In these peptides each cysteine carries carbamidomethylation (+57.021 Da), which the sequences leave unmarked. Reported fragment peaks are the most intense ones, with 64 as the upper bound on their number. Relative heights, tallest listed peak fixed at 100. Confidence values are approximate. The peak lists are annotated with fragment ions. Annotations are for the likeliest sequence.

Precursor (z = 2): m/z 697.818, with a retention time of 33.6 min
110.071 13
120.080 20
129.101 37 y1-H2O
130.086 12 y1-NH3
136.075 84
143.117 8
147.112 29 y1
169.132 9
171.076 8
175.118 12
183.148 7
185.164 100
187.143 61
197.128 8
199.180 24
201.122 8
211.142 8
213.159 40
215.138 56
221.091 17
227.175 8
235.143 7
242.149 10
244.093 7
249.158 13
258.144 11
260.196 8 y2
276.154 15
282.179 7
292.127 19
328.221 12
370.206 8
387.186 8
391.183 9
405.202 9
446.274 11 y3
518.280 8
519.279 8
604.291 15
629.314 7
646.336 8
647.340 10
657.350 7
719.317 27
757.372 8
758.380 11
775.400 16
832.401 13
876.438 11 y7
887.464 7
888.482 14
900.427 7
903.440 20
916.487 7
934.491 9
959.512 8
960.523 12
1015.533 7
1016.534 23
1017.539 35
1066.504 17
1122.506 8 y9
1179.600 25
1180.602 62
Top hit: GSQDMSDEVWLK
Certainty: 85%
Could also be: anything else (15%)
Modifications: none; Share of listed intensity explained: 10%; Cleavages seen: 5 of 11; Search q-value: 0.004; Cleavage: one end was not made by the enzyme; Order not fixed by the main ion series: G1-Q3, D4-M5, S6-V9

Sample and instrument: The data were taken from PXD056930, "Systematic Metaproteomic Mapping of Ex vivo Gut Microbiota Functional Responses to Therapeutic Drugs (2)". Experimental condition: organism: human gut metagenome; material: feces (ex vivo cultured gut microbiota). Proteins were cut into peptides with trypsin. Mass spectrometer: Orbitrap Exploris 480. Fragmentation method: HCD.